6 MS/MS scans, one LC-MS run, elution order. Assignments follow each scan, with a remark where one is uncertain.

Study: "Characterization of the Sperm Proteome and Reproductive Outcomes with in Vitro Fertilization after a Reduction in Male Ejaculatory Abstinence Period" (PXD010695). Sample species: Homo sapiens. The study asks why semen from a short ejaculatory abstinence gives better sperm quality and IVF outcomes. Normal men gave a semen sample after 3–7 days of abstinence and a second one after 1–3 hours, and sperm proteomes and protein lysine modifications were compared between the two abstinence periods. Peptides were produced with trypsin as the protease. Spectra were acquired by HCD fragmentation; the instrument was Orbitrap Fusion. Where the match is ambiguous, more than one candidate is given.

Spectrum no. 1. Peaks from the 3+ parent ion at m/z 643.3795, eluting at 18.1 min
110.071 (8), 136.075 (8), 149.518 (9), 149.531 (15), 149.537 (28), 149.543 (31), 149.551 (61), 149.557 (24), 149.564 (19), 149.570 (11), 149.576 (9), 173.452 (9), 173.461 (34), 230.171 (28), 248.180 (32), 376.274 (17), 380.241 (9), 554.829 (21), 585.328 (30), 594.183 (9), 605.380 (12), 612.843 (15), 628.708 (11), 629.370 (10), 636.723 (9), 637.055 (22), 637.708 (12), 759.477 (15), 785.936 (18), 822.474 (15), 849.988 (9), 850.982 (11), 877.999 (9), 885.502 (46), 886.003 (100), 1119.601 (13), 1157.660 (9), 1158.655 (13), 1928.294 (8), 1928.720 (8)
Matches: unassigned

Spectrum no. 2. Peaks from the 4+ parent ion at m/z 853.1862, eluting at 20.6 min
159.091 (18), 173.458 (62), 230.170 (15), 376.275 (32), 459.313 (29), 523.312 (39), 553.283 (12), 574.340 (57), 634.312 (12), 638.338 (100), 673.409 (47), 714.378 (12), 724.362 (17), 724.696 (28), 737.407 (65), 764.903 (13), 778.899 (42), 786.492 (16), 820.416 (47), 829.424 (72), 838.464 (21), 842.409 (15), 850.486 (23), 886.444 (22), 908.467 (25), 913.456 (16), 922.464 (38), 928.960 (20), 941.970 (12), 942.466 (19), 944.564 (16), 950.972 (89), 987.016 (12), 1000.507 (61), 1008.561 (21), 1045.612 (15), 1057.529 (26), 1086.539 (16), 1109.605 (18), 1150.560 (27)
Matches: {"(tmt)-AK(tmt)HTQENC(cam)ETWGVNGETGTLVDM(ox)K(tmt) selected as M+1": "98%"}
Share of listed intensity explained: 83%
Protein: T-complex protein 1 subunit gamma (CCT3, P49368)
Residues: 468-491
Species: Homo sapiens
Order not fixed by the main ion series: A1-C8, G18-T19
Marked peaks:
| m/z | ion |
|---|---|
| 638.338 | y3 |
| 950.972 | b12++ |
| 829.424 | b10++ |
| 737.407 | y4 |
| 1000.507 | b13++ |
| 574.340 | y3-CH4SO |
| 673.409 | y4-CH4SO |
| 820.416 | b10-H2O++ |
| 778.899 | b9++ |
| 523.312 | y2 |
| 922.464 | b11++ |
| 376.275 | y1 |
| 459.313 | y2-CH4SO |
| 724.696 | b15+++ 13C |
| 1150.560 | b16++ |
| 1057.529 | b14++ |
| 850.486 | y5 |
| 1008.561 | y7 |
| 942.466 | b12-NH3++ |
| 159.091 | imm. W |
| 1109.605 | y8 |
| 724.362 | b15+++ |
| 944.564 | y7-CH4SO |
| 786.492 | y5-CH4SO |
| 913.456 | b11-H2O++ |
| 1045.612 | y8-CH4SO |
| 230.170 | intact tag |
| 941.970 | b12-H2O++ |
| 553.283 | b10+++ |
| 634.312 | b12+++ |
| 714.378 | b8++ |

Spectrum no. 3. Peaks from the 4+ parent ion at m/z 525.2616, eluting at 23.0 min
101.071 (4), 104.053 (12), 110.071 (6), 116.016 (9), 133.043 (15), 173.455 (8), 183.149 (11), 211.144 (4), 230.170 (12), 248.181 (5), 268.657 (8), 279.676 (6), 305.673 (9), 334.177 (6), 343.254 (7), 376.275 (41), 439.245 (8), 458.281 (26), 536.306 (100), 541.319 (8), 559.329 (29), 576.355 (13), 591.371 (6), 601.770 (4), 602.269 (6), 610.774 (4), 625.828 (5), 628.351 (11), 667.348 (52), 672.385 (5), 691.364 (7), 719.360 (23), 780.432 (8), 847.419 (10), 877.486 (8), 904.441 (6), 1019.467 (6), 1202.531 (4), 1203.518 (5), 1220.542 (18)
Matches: {"(tmt)-IDTC(cam)QGDSGGPLMC(cam)K(tmt) selected as M+1": "99%"}
Share of listed intensity explained: 82%
Protein: Acrosin (ACR, P10323)
Residues: 233-247
Species: Homo sapiens
Order not fixed by the main ion series: S8-G10
Marked peaks:
| m/z | ion |
|---|---|
| 536.306 | y2 |
| 667.348 | y3 |
| 376.275 | y1 |
| 559.329 | b3 |
| 458.281 | b2 |
| 719.360 | b4 |
| 1220.542 | b10 |
| 133.043 | imm. C(cam) |
| 104.053 | imm. M |
| 230.170 | intact tag |
| 183.149 | internal-PL-CO |
| 847.419 | b5 |
| 541.319 | b3-H2O |
| 877.486 | y5 |
| 780.432 | y4 |
| 439.245 | y5++ |
| 268.657 | y2++ |
| 691.364 | a4 |
| 343.254 | b1 |
| 1019.467 | b7 |
| 904.441 | b6 |
| 334.177 | y3++ |
| 1203.518 | b10-NH3 |
| 211.144 | internal-PL |
| 101.071 | imm. Q |
| 1202.531 | b10-H2O |

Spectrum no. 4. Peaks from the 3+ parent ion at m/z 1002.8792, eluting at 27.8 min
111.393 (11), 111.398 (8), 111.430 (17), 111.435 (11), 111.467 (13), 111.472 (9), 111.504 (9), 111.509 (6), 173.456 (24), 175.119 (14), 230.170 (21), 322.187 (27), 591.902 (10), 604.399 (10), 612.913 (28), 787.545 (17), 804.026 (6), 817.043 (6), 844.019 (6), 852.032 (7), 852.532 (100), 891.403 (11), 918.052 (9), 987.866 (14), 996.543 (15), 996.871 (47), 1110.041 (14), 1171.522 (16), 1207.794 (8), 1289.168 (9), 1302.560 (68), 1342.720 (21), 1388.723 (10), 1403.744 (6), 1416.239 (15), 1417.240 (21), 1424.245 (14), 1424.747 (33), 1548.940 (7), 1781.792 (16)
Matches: {"(tmt)-SLK(tmt)PLARPPGLDMPFC(cam)NTTEFR selected as M+1": "90%"}
Share of listed intensity explained: 63%
Protein: Stabilizer of axonemal microtubules 1 (SAXO1, Q8IYX7)
Residues: 254-275
Species: Homo sapiens
Order not fixed by the main ion series: S1-K3, P4-R7, P8-D12, P14-E20
Marked peaks:
| m/z | ion |
|---|---|
| 852.532 | b12++ |
| 1302.560 | y10 |
| 996.871 | p-NH3+++ |
| 612.913 | b7++ |
| 322.187 | y2 |
| 230.170 | intact tag |
| 1342.720 | b20++ |
| 787.545 | b3 |
| 1171.522 | y9 |
| 1781.792 | y15 |
| 996.543 | p-H2O+++ |
| 1110.041 | y19++ |
| 175.119 | y1 |
| 891.403 | y15++ |
| 604.399 | b7-NH3++ |
| 918.052 | b13++ |
| 1207.794 | b7-NH3 |
| 844.019 | b12-NH3++ |

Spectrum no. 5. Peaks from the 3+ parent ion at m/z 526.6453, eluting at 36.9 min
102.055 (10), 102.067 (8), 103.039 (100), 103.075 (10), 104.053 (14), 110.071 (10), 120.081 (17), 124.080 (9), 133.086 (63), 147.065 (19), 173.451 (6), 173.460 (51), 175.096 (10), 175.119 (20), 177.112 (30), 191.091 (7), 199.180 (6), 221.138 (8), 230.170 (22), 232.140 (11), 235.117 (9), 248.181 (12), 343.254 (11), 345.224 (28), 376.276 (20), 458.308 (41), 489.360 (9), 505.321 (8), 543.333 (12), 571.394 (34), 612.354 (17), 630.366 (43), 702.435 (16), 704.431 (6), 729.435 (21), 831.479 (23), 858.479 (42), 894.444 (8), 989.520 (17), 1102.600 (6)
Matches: {"(tmt)-IAESVEM(ox)LILGR selected as M+2": "90%"}
Share of listed intensity explained: 40%
Protein: Solute carrier family 2, facilitated glucose transporter member 14 (SLC2A14, Q8TDB8)
Residues: 137-148
Species: Homo sapiens
Order not fixed by the main ion series: A2-E3
Marked peaks:
| m/z | ion |
|---|---|
| 630.366 | b4 |
| 858.479 | b6 |
| 458.308 | y4 |
| 571.394 | y5 |
| 345.224 | y3 |
| 230.170 | intact tag |
| 729.435 | b5 |
| 175.119 | y1 |
| 612.354 | b4-H2O |
| 104.053 | imm. M |
| 543.333 | b3 |
| 232.140 | y2 |
| 343.254 | b1 |
| 102.055 | imm. E |

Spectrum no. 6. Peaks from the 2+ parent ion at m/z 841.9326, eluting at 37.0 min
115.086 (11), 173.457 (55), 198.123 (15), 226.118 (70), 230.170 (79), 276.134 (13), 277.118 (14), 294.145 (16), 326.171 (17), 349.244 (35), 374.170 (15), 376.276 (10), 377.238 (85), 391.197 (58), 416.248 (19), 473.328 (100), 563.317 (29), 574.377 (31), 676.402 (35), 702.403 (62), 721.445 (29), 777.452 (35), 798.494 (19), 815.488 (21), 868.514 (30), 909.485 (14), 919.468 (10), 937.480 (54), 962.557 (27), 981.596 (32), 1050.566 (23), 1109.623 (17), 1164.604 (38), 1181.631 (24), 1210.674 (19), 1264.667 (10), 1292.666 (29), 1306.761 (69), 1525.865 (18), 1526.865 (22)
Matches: {"(tmt)-WFLTC(cam)INQPQF": "99%"}
Share of listed intensity explained: 38%
Protein: Elongation factor 1-gamma (EEF1G, P26641)
Residues: 190-200
Species: Homo sapiens
Peptide ends: one end was not made by the enzyme
Order not fixed by the main ion series: Q10-F11
Marked peaks:
| m/z | ion |
|---|---|
| 230.170 | intact tag |
| 391.197 | y3 |
| 937.480 | b5 |
| 1164.604 | b7 |
| 676.402 | b3 |
| 777.452 | b4 |
| 563.317 | b2 |
| 1292.666 | b8 |
| 1050.566 | b6 |
| 416.248 | b1 |
| 294.145 | y2 |
| 374.170 | y3-NH3 |
| 277.118 | y2-NH3 |
| 909.485 | a5 |
| 276.134 | y2-H2O |
| 1264.667 | a8 |
| 919.468 | b5-H2O |